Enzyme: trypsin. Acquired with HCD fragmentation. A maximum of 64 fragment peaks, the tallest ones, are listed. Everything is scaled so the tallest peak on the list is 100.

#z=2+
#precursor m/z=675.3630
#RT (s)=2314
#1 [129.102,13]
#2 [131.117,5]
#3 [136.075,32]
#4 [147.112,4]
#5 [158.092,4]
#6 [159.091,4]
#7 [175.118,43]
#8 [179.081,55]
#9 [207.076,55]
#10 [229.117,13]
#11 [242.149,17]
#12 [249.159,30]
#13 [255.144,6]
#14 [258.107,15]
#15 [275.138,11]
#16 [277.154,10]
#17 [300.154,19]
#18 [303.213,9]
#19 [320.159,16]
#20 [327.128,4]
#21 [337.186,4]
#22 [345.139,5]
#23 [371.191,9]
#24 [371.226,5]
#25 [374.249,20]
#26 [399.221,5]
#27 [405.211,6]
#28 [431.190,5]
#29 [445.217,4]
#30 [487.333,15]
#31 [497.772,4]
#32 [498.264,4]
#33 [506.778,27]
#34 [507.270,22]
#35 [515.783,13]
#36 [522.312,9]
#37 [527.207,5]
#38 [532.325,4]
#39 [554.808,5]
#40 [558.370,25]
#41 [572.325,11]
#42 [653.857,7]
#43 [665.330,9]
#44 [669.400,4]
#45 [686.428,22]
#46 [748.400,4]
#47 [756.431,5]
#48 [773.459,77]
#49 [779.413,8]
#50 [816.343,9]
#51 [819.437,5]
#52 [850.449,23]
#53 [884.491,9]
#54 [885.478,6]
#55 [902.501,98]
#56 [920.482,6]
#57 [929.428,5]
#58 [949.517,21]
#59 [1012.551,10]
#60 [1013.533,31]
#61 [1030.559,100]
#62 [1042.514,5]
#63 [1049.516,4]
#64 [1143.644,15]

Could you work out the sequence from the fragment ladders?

The precursor at m/z 675.3630 with charge 2+ has a neutral mass of 1348.711 Da.

We read the y series from the C-terminus, starting from water plus a proton (19.018):
y1 175.118: +156.100 = R
y2 303.213: +128.095 = K
y3 374.249: +71.036 = A
y4 487.333: +113.084 = L/I
y5 558.370: +71.037 = A
y6 686.428: +128.058 = Q
y7 773.459: +87.031 = S
y8 902.501: +129.042 = E
y9 1030.559: +128.058 = Q
y10 1143.644: +113.085 = L/I
Subtract the last y ion from the whole peptide (MH+): 206.07 = Y with the terminal +43.01

The b ladder begins at 1.007 (a proton) and is read from the N-terminus:
b1 207.076: +206.069 = Y with the terminal +43.01
b2 320.159: +113.083 = L/I

Result: (carb)-YIQESQALAKR, 1348.710 Da (calculated). The ladders do not distinguish L from I.

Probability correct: 0.99
Interpreted peaks:
175.118: y1
303.213: y2
374.249: y3
487.333: y4
558.370: y5
686.428: y6
773.459: y7
902.501: y8
1030.559: y9
515.783: y9^2+
1143.644: y10
572.325: y10^2+
207.076: b1
320.159: b2
158.092: y1-NH3
669.400: y6-NH3
756.431: y7-NH3
884.491: y8-H2O
885.478: y8-NH3
1012.551: y9-H2O
1013.533: y9-NH3
506.778: y9-H2O^2+
507.270: y9-NH3^2+
431.190: b3-NH3
179.081: a1
242.149: int(IQ)
258.107: int(QE)
327.128: int(QES-H2O)
345.139: int(QES)
371.191: int(IQE)
136.075: Y immonium